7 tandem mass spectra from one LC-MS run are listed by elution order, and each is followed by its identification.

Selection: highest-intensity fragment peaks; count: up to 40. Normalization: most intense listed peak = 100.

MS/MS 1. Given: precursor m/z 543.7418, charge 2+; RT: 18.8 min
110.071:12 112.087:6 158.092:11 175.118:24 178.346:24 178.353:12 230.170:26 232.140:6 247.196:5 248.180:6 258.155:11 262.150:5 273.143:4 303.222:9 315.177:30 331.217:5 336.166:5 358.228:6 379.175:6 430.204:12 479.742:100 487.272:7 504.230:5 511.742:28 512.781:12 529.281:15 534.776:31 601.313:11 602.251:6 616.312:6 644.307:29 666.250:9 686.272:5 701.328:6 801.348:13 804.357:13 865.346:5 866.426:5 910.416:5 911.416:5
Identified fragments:
175.118: y(1) +R
232.140: y(2) +G
379.175: y(3) +M(+15.99)
331.217: b(1) +(+229.16)-T
158.092: y(1)-NH3
315.177: y(3)-CH4SO
430.204: y(4)-CH4SO
529.281: b(3)-CH4SO
644.307: b(4)-CH4SO
303.222: a(1)
511.742: precursor-CH4SO 2+
112.087: immonium R-NH3
230.170: whole tag
Possible sequences: {"(+229.16)-TM(+15.99)DDM(+15.99)GR": "high"}
PTMs: a TMT 6/10/11-plex tag on the N-terminus, oxidation on M2 and oxidation on M5
Precursor error: +0.6 ppm
Matched intensity: 38%
Protein match: Amine oxidase [flavin-containing] B (MAOB, P27338)

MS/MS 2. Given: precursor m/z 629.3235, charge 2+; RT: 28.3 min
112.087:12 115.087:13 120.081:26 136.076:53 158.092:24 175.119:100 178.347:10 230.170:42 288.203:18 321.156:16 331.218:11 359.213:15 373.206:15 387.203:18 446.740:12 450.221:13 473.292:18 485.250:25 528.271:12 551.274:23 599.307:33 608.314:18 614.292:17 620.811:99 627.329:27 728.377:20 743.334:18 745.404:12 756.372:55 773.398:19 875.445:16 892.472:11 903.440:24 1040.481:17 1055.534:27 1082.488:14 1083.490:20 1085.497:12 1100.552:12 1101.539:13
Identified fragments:
175.119: y(1) +R
485.250: y(3) +FY
614.292: y(4) +E
743.334: y(5) +E
450.221: y(6) 2+ +R
359.213: b(1) +(+229.16)-E
773.398: b(4) +REE
387.203: b(4) 2+
158.092: y(1)-NH3
321.156: y(2)-NH3
627.329: b(3)-NH3
756.372: b(4)-NH3
903.440: b(5)-NH3
331.218: a(1)
745.404: a(4)
620.811: precursor-NH3 2+
112.087: immonium R-NH3
120.081: immonium F
136.076: immonium Y
230.170: whole tag
Possible sequences: {"(+229.16)-EREEFYR": "very high"}
PTMs: a TMT 6/10/11-plex tag on the N-terminus
Precursor error: -2.2 ppm
Matched intensity: 65%

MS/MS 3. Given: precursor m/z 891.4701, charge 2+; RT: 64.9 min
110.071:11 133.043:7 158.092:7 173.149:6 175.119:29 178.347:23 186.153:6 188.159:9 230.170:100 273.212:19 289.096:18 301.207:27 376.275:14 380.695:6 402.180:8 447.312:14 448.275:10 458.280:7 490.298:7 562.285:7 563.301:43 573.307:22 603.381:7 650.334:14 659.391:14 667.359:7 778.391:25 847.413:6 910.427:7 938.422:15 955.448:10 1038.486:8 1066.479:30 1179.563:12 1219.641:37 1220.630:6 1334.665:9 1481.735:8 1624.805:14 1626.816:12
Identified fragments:
175.119: y(1) +R
490.298: y(4) +LTT
603.381: y(5) +L
1219.641: y(10)
1334.665: y(11) +D
1481.735: y(12) +F
301.207: b(1) +(+229.16)-A
448.275: b(2) +F
563.301: b(3) +D
650.334: b(4) +S
778.391: b(5) +Q
938.422: b(6) +C(+57.02)
1066.479: b(7) +Q
1179.563: b(8) +I
158.092: y(1)-NH3
273.212: a(1)
910.427: a(6)
1038.486: a(7)
289.096: int(QC(+57.02))
402.180: int(C(+57.02)QI)
133.043: immonium C(cam)
230.170: whole tag
Possible sequences: {"(+229.16)-AFDSQC(+57.02)QILLTTR": "very high"}
PTMs: a TMT 6/10/11-plex tag on the N-terminus and carbamidomethylation on C6
Precursor error: -4.9 ppm
Matched intensity: 69%
Protein match: Apoptotic protease-activating factor 1 (APAF1, O14727)

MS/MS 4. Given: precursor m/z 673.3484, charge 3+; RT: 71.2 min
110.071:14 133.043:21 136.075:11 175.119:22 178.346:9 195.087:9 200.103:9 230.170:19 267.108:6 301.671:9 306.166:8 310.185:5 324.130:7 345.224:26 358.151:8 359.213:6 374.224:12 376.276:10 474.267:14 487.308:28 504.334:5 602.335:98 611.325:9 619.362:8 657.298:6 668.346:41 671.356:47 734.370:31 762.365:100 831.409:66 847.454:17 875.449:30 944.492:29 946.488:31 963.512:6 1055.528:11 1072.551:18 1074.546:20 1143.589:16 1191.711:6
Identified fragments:
175.119: y(1) +R
345.224: y(3) +GL
474.267: y(4) +E
611.325: y(5) +H
306.166: y(5) 2+
668.346: y(6) +G
831.409: y(7) +Y
944.492: y(8) +I
1072.551: y(9) +Q
1143.589: y(10) +A
374.224: b(2) +(+229.16)-GS
487.308: b(3) +L
602.335: b(4) +D
762.365: b(5) +C(+57.02)
875.449: b(6) +L
946.488: b(7) +A
1074.546: b(8) +Q
1055.528: y(9)-NH3
734.370: a(5)
847.454: a(6)
195.087: int(GH)
200.103: int(AQ)
267.108: int(HE)
324.130: int(GHE)
358.151: int(YGH)
110.071: immonium H
133.043: immonium C(cam)
136.075: immonium Y
230.170: whole tag
Possible sequences: {"(+229.16)-GSLDC(+57.02)LAQIYGHEGLR": "very high"}
PTMs: a TMT 6/10/11-plex tag on the N-terminus and carbamidomethylation on C5
Precursor error: -1.0 ppm
Matched intensity: 86%
Protein match: Mitochondrial basic amino acids transporter (SLC25A29, Q8N8R3)

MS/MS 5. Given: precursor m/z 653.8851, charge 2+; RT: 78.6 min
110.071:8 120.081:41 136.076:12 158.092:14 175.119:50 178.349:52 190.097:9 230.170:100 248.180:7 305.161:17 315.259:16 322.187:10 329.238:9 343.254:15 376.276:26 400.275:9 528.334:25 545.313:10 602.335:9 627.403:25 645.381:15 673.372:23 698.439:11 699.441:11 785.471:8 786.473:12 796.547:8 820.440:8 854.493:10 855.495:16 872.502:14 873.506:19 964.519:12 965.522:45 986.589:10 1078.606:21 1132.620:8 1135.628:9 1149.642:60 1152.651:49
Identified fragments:
175.119: y(1) +R
322.187: y(2) +F
964.519: y(9)
343.254: b(1) +(+229.16)-L
400.275: b(2) +G
528.334: b(3) +Q
627.403: b(4) +V
698.439: b(5) +A
785.471: b(6) +S
872.502: b(7) +S
158.092: y(1)-NH3
305.161: y(2)-NH3
854.493: b(7)-H2O
315.259: a(1)
120.081: immonium F
230.170: whole tag
Possible sequences: {"(+229.16)-LGQVASSLFR": "very high"}
PTMs: a TMT 6/10/11-plex tag on the N-terminus
Precursor error: -3.9 ppm
Matched intensity: 45%
Protein match: RNA-binding protein 34 (RBM34, P42696)

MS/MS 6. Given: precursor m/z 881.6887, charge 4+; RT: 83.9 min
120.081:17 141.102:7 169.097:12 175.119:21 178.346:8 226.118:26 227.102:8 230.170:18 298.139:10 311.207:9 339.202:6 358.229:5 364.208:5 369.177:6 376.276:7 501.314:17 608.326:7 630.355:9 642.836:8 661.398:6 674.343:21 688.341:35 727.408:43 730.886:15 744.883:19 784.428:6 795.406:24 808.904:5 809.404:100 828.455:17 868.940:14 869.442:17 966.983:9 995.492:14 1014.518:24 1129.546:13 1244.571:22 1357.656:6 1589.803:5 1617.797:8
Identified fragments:
175.119: y(1) +R
501.314: y(5)
630.355: y(6) +E
727.408: y(7) +P
364.208: y(7) 2+
828.455: y(8) +T
1014.518: y(10) +GE
1129.546: y(11) +D
1244.571: y(12) +D
1357.656: y(13) +I
358.229: b(1) +(+229.16)-Q
661.398: b(3) +FR
1617.797: b(12)-CH4SO
226.118: int(PAG)
298.139: int(PEA)
339.202: int(PAGL)
369.177: int(PEAA)
120.081: immonium F
230.170: whole tag
Possible sequences: {"(+229.16)-QFRPPM(+15.99)GGYC(+57.02)IEFPAGLIDDGETPEAAALR": "high"}
PTMs: a TMT 6/10/11-plex tag on the N-terminus, oxidation on M6 and carbamidomethylation on C10
Precursor error: +4.0 ppm
Matched intensity: 45%
Protein match: ADP-sugar pyrophosphatase (NUDT5, Q9UKK9)

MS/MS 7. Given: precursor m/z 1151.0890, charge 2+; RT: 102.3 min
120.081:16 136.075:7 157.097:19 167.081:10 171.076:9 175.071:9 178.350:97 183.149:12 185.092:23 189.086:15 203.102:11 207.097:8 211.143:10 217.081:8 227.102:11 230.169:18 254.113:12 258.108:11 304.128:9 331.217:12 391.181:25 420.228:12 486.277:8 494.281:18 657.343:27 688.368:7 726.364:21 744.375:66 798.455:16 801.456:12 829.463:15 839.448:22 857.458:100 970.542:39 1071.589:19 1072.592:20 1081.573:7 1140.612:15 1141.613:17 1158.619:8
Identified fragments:
207.097: y(2) +ST
391.181: y(4) +PS
331.217: b(1) +(+229.16)-T
494.281: b(2) +Y
657.343: b(3) +Y
744.375: b(4) +S
857.458: b(5) +L
970.542: b(6) +I
1071.589: b(7) +T
1158.619: b(8) +S
189.086: y(2)-H2O
726.364: b(4)-H2O
839.448: b(5)-H2O
1140.612: b(8)-H2O
829.463: a(5)
157.097: int(PS-CO)
167.081: int(PS-H2O)
175.071: int(SS)
183.149: int(LP-CO)
185.092: int(PS)
211.143: int(LP)
217.081: int(SE)
120.081: immonium F
136.075: immonium Y
230.169: whole tag
1072.592: b(7) 13C
1141.613: b(8)-H2O 13C
Possible sequences: {"(+229.16)-TYYSLITSFSELYLPSST": "very high"}
PTMs: a TMT 6/10/11-plex tag on the N-terminus
Precursor error: -1.4 ppm
Matched intensity: 72%
Protein match: Enolase-phosphatase E1 (ENOPH1, Q9UHY7)

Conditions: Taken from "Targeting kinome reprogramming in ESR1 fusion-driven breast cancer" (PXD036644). Organisms in this study: Homo sapiens and Mus musculus. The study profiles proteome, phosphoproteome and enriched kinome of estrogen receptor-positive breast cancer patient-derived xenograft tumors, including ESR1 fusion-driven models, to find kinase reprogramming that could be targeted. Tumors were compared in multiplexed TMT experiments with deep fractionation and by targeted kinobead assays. Conditions of this sample: material: patient-derived xenograft tumor; clinical group: ER-positive breast cancer; fraction: 05. The peptides result from digestion with trypsin. Instrument and fragmentation method: LTQ Orbitrap, HCD.